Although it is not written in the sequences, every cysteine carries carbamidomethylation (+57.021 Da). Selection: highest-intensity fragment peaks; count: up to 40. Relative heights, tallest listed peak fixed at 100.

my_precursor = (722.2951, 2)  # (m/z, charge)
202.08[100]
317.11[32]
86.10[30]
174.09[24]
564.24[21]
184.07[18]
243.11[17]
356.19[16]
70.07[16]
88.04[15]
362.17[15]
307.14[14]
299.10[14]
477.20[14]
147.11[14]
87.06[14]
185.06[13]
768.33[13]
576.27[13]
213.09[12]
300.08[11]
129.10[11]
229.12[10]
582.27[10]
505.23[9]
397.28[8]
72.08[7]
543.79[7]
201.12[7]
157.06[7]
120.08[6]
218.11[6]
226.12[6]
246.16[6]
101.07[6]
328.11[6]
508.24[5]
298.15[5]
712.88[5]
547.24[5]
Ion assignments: 147.11: y(1) +K, 307.14: y(2) +C, 582.27: y(4) +FQ, 768.33: y(6) +GE, 564.24: y(9)++ +PDF, 202.08: b(2) +NS, 317.11: b(3) +D, 129.10: y(1)-H2O, 184.07: b(2)-H2O, 185.06: b(2)-NH3, 299.10: b(3)-H2O, 300.08: b(3)-NH3, 87.06: a(1), 174.09: a(2), 213.09: DP internal, 328.11: DPD internal, 70.07: P immonium, 88.04: D immonium, 101.07: Q immonium, 120.08: F immonium
Putative peptide: NSDPDFGEFQCK
How sure: near certain
Mods: only the fixed ones; Formula: C61H86N16O23S; Theoretical neutral mass: 1442.5772 Da; Mass error: -1.1 ppm; Bonds covered: 6 of 11; Observed mass: 1442.576 Da; Order not shown by the fragments: N1-S2, P4-F6, G7-E8, F9-Q10

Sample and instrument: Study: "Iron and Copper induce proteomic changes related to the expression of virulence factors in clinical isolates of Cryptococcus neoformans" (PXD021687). Organism: Cryptococcus neoformans VNI. The sample: strain: clinical isolate 2807 (VNI); material: cytoplasmic protein extract of yeast cells; medium: minimal medium. Protease used: trypsin. The mass spectrometer used for acquisition was Q Exactive HF.